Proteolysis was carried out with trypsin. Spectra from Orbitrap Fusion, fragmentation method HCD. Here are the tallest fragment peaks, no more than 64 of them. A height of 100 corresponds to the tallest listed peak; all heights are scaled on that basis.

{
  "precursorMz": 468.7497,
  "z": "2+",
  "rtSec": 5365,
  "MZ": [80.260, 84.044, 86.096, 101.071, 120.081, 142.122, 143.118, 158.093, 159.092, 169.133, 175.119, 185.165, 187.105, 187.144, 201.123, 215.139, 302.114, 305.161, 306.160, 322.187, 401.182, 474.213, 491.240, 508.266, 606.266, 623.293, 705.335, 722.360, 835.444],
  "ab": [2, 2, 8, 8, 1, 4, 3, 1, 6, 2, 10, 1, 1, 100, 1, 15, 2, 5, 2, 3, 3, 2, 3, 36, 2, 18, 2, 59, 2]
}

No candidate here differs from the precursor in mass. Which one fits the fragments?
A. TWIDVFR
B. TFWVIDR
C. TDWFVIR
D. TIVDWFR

TIVDWFR, option D.

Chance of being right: 0.99
Annotated peaks: 187.144 is a2+; 722.360 is y5+; 508.266 is y3+; 623.293 is y4+; 215.139 is b2+; 175.119 is y1+; 86.096 is imm. L/I; 159.092 is imm. W; 305.161 is y2-NH3+; 491.240 is y3-NH3+; 401.182 is internal-VDW; 322.187 is y2+; 302.114 is internal-DW; 606.266 is y4-NH3+; 835.444 is y6+; 705.335 is y5-NH3+; 158.093 is y1-NH3+; 120.081 is imm. F